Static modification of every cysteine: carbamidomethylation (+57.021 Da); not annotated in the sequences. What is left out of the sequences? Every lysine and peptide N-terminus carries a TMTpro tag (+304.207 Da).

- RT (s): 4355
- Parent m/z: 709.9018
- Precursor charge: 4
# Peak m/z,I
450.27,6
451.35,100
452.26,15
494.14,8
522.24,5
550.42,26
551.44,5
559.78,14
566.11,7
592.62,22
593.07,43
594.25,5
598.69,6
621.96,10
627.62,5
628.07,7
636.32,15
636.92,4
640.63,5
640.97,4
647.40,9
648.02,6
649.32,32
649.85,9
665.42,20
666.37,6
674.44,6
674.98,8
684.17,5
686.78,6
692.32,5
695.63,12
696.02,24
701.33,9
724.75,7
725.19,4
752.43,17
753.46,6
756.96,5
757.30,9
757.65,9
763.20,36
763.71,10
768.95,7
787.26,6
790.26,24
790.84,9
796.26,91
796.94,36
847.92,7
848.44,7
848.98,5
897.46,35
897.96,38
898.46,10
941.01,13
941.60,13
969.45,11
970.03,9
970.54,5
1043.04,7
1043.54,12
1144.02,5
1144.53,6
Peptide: GGLTLDKENGTVSGFSDVK - 99%
Molecular formula: C106[13C]21H209N25[15N]6O40 | Intensity explained: 33% | Cleavages seen: 9 of 18 | From protein: Alpha-1,2-mannosidase (KY5_6162c, A0A291QH95) | Residues: 544-562 | Observed mass: 2835.578 Da | Order not fixed by the main ion series: G1-N9, G10-T11
Fragment ions: 450.27 is y5^2, 451.35 is y1, 452.26 is y1 13C, 550.42 is y2, 551.44 is y2 13C, 647.40 is y3-H2O or b7^2, 665.42 is y3, 666.37 is y3 13C, 752.43 is y4, 753.46 is y4 13C, 768.95 is b9^2, 847.92 is b11^2, 897.96 is b12^2, 941.01 is b13^2, 969.45 is b14^2, 1043.04 is b15^2, 1043.54 is y7

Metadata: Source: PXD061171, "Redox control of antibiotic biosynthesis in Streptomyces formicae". Organism: Streptomyces formicae. The sample: material: whole-cell biomass; medium: SFM agar; time: 5 days growth. The protease here was trypsin. Spectra were recorded on Orbitrap Eclipse using CID fragmentation. Expect fragment mass errors of up to 0.5 m/z.